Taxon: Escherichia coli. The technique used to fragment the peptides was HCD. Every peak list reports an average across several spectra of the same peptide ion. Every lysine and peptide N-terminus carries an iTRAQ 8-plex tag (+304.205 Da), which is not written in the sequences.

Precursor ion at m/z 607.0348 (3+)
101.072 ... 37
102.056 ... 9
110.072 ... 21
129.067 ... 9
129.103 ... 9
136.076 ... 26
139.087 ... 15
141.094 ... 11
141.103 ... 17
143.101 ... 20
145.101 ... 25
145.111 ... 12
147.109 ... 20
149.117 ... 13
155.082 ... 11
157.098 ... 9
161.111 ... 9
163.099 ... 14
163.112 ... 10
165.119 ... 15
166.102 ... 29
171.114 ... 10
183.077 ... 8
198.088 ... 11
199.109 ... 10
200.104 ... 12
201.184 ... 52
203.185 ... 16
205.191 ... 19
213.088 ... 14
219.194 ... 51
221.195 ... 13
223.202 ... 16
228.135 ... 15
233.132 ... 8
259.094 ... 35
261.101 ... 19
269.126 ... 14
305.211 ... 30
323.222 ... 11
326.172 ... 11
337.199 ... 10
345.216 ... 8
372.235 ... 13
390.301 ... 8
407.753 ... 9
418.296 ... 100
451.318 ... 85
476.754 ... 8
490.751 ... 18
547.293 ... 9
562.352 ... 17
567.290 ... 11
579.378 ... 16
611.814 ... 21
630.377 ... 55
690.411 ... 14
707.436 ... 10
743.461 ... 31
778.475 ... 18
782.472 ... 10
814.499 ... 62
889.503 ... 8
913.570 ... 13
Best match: LPDLAVQAQQK
Posterior probability: 99%
Modified residues: only the fixed ones | Chemical formula: C67[13C]14H139N21[15N]2O23 | Share of listed intensity explained: 41% | Bonds covered: 9 of 10 | Stretches of unproven order: P2-D3
Peaks accounted for: 101.072 = immonium Q; 305.211 = whole tag; 326.172 = int(PDL); 390.301 = a1; 418.296 = b1; 451.318 = y1; 562.352 = y2-NH3; 579.378 = y2; 630.377 = b3; 690.411 = y3-NH3; 707.436 = y3; 743.461 = b4; 778.475 = y4; 814.499 = b5; 889.503 = y5-NH3; 913.570 = b6